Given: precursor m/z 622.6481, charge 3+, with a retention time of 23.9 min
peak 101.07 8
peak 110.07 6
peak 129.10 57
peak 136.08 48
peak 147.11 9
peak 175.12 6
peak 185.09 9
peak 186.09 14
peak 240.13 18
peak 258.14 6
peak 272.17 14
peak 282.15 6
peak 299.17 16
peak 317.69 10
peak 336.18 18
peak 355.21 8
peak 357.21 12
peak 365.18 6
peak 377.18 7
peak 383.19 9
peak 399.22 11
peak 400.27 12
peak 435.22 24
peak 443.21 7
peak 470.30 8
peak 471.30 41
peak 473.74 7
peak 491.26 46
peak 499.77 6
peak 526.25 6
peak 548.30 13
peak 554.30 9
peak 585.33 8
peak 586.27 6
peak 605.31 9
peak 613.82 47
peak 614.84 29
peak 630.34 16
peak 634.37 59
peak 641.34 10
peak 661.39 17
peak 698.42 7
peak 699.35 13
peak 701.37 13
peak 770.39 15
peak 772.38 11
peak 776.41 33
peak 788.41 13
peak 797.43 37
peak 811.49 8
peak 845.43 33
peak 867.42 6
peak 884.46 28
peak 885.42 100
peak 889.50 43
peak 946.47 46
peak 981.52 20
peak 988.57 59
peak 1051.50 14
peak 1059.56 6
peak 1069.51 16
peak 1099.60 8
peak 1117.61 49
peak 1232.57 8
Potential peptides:
* AGDRWIADPSYYAKPR | 99%
Calculated monoisotopic mass: 1864.9220 Da; Precursor mass error: +0.2 ppm; Bonds covered: 11 of 15; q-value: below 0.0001; Protein match: beta-N-acetylhexosaminidase (Amuc_1924, B2UNM1); Protein positions: 638-653; Measured neutral mass: 1864.922 Da; Residues the ladder does not order: A1-W5
Annotated peaks:
- 885.42: b8+
- 634.37: y5+
- 136.08: Imm-Y
- 491.26: y8++
- 471.30: y4+
- 797.43: y6+
- 884.46: y7+
- 981.52: y8+
- 1069.51: b10+
- 770.39: b7+
- 1051.50: b10-H2O+
- 272.17: y2+
- 699.35: b6+
- 400.27: y3+
- 399.22: y6++
- 317.69: y5++
- 185.09: internal PS
- 101.07: a2+
- 1232.57: b11+
- 443.21: b8++
- 586.27: b5+
- 526.25: b10-H2O++
- 867.42: b8-H2O+
- 175.12: y1+
Likely co-fragmented peptide: KEVLDLIGGSSK, charge 2, m/z 623.36; its peaks: y1+ 147.11, b2+ 258.14, b3+ 357.21, y5+ 435.22, b4+ 470.30, y6+ 548.30, b5+ 585.33, y7+ 661.39, y8+ 776.41, b7+ 811.49, y9+ 889.50, y10+ 988.57, b11+ 1099.60, y11+ 1117.61

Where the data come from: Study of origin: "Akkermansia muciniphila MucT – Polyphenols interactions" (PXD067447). Taxonomy: Akkermansia muciniphila ATCC BAA-835. Sample conditions: strain: MucT (ATCC BAA-835); material: cells; medium: basal medium; treatment: vehicle control; time: 21 h. For digestion, trypsin was used. Instrument used: Orbitrap Exploris 480. Fragmentation used: HCD.